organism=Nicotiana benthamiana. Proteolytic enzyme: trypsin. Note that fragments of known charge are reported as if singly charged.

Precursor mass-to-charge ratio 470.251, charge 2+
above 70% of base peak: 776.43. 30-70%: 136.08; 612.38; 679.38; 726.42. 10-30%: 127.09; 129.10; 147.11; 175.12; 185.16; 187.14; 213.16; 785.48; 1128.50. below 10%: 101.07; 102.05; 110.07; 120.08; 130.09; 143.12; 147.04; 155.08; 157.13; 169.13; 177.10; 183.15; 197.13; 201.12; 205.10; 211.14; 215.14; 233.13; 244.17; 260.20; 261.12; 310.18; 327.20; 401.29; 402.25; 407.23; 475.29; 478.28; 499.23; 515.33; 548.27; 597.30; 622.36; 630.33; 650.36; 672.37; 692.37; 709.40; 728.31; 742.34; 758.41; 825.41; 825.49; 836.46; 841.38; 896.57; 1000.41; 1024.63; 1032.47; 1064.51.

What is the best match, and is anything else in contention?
{"YPGFNTLK": "99%"}

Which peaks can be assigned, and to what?
m/z 120.08: imm(F)
m/z 129.10: y1-H2O
m/z 130.09: y1-NH3
m/z 136.08: imm(Y)
m/z 147.11: y1
m/z 233.13: a2
m/z 260.20: y2
m/z 261.12: b2
m/z 475.29: y4
m/z 622.36: y5
m/z 630.33: internal PGFNTL
m/z 679.38: y6
m/z 758.41: y7-H2O
m/z 776.43: y7

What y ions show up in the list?
y1, y2, y4, y5, y6 and y7.